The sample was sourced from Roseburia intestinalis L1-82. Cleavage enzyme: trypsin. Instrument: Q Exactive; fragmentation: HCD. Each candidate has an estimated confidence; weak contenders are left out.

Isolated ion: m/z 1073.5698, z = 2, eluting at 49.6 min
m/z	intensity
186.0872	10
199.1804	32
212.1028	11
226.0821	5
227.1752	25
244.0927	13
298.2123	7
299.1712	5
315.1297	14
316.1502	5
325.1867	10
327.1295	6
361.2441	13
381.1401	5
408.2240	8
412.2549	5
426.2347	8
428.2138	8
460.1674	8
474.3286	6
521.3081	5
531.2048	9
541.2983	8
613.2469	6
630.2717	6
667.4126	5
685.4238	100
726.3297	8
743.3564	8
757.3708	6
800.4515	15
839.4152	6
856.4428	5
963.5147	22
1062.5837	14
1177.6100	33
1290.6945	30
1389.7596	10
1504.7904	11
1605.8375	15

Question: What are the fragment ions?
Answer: 186.0872 internal-AN, 199.1804 a2, 212.1028 internal-PN, 226.0821 internal-NE-H2O, 227.1752 b2, 244.0927 internal-NE, 298.2123 b3, 299.1712 internal-IAN, 315.1297 internal-ANE, 316.1502 internal-TDV, 325.1867 internal-PNL, 327.1295 internal-DPN, 361.2441 y3, 412.2549 b4, 426.2347 internal-PNLT, 428.2138 internal-IANE, 460.1674 internal-NETD, 474.3286 y4, 541.2983 b5, 667.4126 y6-H2O, 685.4238 y6, 757.3708 b7, 800.4515 y7, 839.4152 b8-NH3, 856.4428 b8, 963.5147 y8, 1062.5837 y9, 1177.6100 y10, 1290.6945 y11, 1389.7596 y12, 1504.7904 y13, 1605.8375 y14

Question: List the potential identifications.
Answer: IIANETDVIDVYDPNLTLK
Estimated probability: 99%
Not ruled out: n/a